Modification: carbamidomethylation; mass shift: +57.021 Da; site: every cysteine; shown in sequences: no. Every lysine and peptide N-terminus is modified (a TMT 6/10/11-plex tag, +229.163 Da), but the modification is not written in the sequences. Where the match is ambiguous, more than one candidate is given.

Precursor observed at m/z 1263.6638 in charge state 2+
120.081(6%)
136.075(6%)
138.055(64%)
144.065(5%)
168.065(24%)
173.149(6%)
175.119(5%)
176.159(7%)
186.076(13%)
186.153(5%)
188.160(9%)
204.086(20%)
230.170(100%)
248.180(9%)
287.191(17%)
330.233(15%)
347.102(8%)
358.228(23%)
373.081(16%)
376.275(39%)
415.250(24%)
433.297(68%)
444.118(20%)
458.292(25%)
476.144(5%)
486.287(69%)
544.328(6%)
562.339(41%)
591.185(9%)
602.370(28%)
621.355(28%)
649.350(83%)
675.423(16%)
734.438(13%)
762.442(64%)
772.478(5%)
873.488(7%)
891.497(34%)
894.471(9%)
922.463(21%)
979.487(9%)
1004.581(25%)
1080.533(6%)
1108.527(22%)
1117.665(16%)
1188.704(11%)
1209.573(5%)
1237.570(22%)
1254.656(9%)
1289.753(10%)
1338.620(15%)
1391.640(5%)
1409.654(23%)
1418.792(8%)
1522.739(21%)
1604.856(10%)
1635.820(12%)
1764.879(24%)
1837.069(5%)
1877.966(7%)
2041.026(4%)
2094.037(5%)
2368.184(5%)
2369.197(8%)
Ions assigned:
376.275: y1
433.297: y2
562.339: y3
675.423: y4
891.497: y6
1004.581: y7
1117.665: y8
1188.704: y9
1289.753: y10
1418.792: y11
1604.856: y13
1877.966: y15
2041.026: y16
287.191: b1
358.228: b2
415.250: b3
486.287: b4
649.350: b5
922.463: b7
979.487: b8
1108.527: b9
1237.570: b10
1338.620: b11
1409.654: b12
1522.739: b13
1635.820: b14
1764.879: b15
2094.037: b18
544.328: y3-H2O
873.488: y6-H2O
1391.640: b12-H2O
330.233: a2
458.292: a4
621.355: a5
894.471: a7
1080.533: a9
1209.573: a10
1254.656: parent-H2O^2
347.102: int CGE
476.144: int CGEE
136.075: imm. Y
230.170: cleaved tag
Best candidate: GAGAYICGEETALIESIEGK
Probability correct: 99%
Competing matches: none in contention
Molecular formula: C104[13C]8H182N24[15N]2O37S
Theoretical neutral mass: 2525.3089 Da
Matched intensity: 73%
Bonds covered: 18 of 19
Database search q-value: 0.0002
Protein: NADH dehydrogenase [ubiquinone] flavoprotein 1, mitochondrial (Ndufv1, Q91YT0)
Organism: Mus musculus
Order taken from the database: I6-C7

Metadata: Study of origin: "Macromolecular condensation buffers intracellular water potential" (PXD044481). In terms of species, the sample is from Mus musculus. Sample conditions: material: primary lung fibroblasts; tmt channels: control, hypoosmotic, hyperosmotic, low temperature, high temperature (duplicates) mixed in one run. The enzyme used for digestion was trypsin. Measured on Q Exactive (HCD).